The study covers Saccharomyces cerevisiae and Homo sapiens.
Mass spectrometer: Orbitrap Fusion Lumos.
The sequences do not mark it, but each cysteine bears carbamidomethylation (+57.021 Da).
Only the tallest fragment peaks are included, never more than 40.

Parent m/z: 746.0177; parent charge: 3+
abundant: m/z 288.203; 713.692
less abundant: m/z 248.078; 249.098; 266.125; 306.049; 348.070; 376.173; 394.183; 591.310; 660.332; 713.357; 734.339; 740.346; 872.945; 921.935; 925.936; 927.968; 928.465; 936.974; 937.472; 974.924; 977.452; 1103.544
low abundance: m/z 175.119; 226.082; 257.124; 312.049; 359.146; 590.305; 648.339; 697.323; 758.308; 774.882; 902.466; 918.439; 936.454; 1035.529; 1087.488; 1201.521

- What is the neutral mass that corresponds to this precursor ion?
  2235.031 Da, obtained as 3 × (m/z − 1.00728).

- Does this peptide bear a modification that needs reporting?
  Modified: yes (phosphorylation on S15).

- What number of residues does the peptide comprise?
  A total of 20 residues.

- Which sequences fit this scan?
  HQQPVASSTVNSNKS(ph)STDIR (0.85) or HQQPVASSTVNSNKSS(ph)TDIR (0.10)
The fragments leave the site open.

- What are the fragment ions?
  175.12 [y(1)+], 249.10 [b(2)-NH3+], 257.12 [internal QQ], 266.13 [b(2)+], 288.20 [y(2)+], 376.17 [b(3)-H2O+], 394.18 [b(3)+], 590.31 [b(5)+], 591.31 [y(5)+], 660.33 [y(6)-H3PO4+], 713.36 [precursor-H3PO4+++], 713.69 [precursor-H3PO4+++ isotope], 740.35 [precursor-NH3+++], 758.31 [y(6)+], 774.88 [y(15)-H3PO4++], 872.95 [y(17)-H3PO4++], 902.47 [y(8)-H3PO4+], 918.44 [b(9)-H2O+], 921.94 [y(17)++], 925.94 [b(18)-H3PO4++], 936.45 [b(9)+], 936.97 [y(18)-H3PO4++], 937.47 [y(18)-H3PO4++ isotope], 974.92 [b(18)++], 977.45 [y(18)-NH3++], 1035.53 [b(10)+], 1087.49 [y(9)+], 1103.54 [y(10)-H3PO4+], 1201.52 [y(10)+]

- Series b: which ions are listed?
  b2, b3, b5, b9, b10 and b18.

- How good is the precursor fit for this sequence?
  m/z calculated: 746.0166. Resulting error: +1.4 ppm.